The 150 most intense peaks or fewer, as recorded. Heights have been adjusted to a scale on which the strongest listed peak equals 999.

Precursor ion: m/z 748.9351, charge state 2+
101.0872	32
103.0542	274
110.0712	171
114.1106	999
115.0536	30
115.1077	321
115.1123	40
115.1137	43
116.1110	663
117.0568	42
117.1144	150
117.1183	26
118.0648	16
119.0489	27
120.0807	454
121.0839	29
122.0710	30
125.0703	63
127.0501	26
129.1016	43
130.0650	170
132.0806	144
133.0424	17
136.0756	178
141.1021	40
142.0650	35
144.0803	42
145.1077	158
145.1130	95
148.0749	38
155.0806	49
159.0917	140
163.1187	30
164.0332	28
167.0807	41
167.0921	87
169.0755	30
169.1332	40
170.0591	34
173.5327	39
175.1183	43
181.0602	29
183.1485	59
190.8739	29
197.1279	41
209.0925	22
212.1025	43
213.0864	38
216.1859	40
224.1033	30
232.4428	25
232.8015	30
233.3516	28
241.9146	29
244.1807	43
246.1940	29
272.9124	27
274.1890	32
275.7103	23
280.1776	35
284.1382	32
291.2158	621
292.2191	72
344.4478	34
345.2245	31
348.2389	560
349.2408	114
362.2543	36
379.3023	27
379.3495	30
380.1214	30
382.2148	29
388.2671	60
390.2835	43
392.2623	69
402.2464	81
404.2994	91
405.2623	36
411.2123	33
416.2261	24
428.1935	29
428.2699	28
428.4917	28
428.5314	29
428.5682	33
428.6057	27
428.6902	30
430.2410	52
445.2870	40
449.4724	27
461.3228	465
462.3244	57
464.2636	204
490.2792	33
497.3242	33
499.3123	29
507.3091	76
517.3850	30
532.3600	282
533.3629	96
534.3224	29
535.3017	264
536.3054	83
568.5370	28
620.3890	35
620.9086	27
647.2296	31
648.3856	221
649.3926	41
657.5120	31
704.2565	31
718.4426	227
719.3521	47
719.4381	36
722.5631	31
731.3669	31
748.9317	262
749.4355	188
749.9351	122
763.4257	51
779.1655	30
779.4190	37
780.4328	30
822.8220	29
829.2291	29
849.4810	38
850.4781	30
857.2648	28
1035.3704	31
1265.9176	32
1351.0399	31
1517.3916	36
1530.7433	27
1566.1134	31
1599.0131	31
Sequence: [iTRAQ4plex]-VYGALMWALGK[iTRAQ4plex]
Confidence: 0.99
Molecular formula: C66[13C]6H113N15[15N]2O15S
Calculated mass: 1495.8465 Da
Share of listed intensity explained: 58%
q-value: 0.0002
Protein: EH domain-containing protein 2 (EHD2, Q9NZN4)
Protein's organism: Homo sapiens
Precursor neutral mass: 1495.856 Da
Order not fixed by the main ion series: Y2-G3
Assigned peaks:
291.2158 y1+
348.2389 y2+
461.3228 y3+
532.3600 y4+
718.4426 y5+
849.4810 y6+
244.1807 b1+
464.2636 b3+
535.3017 b4+
648.3856 b5+
274.1890 y1-NH3+
216.1859 a1+
507.3091 a4+
620.3890 a5+
748.9317 prec++
136.0756 immonium Y
159.0917 immonium W
114.1106 tag reporter
115.1077 tag reporter
115.1123 tag reporter
115.1137 tag reporter
116.1110 tag reporter
117.1144 tag reporter
117.1183 tag reporter
292.2191 y1+ isotope
349.2408 y2+ isotope
462.3244 y3+ isotope
533.3629 y4+ isotope
536.3054 b4+ isotope
649.3926 b5+ isotope
749.4355 prec++ isotope
749.9351 prec++ 2nd isotope
850.4781 y6+ isotope

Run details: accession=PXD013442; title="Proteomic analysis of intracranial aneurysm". The specimen is from Homo sapiens. Recorded for this sample: material: brain vessel tissue; groups in itraq mix: control and three intracranial aneurysm subgroups (pooled). Protease: trypsin. The mass spectrometer used was LTQ Orbitrap, with HCD as the fragmentation method.